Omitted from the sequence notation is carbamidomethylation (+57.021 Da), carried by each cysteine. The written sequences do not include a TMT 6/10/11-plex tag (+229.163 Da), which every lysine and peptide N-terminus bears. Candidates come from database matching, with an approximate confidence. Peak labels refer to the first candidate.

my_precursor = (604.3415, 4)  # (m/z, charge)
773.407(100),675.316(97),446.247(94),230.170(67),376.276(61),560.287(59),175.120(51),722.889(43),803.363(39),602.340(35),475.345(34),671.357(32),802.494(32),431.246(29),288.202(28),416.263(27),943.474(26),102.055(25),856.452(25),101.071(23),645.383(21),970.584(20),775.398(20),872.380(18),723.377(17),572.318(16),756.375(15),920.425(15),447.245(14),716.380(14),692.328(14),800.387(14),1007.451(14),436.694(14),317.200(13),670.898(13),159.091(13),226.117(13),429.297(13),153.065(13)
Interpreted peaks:
- y1, 376.276
- y2, 475.345
- y5, 802.494
- y7, 970.584
- b1, 317.200
- b2, 446.247
- b4, 671.357
- b5, 800.387
- b9^2+, 722.889
- Q immonium, 101.071
- E immonium, 102.055
- cleaved tag, 230.170
Top candidate: SEPQESEAKPAPTEVK (confidence 99%)
Mods: only the fixed ones
Matched intensity: 37%
Backbone bonds with an ion: 8 of 15
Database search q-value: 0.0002
Protein: Neural cell adhesion molecule 1 (Ncam1, P13596)
Position in protein: 827-842
Neutral mass: 2413.337 Da
Residues whose order the peaks leave open: P3-Q4, S6-K9, P10-A11, P12-E14
Another precursor seems to contribute: SNEDQSM(ox)GNWQIR, charge 3, m/z 603.95; its peaks: y1 175.120, y2 288.202, y3 416.263, b2 431.246, b3 560.287, y4 602.340, b4 675.316, y5 716.380, y6 773.407

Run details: Taxon: Rattus norvegicus. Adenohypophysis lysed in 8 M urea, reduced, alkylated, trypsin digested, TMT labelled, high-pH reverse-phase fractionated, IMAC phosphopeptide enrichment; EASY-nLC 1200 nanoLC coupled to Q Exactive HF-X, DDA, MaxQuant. The sample: material: adenohypophysis; multiplexed conditions: negative control and GnRH (gonadorelin) treated. Digestion enzyme: trypsin. Peptides were fragmented with HCD.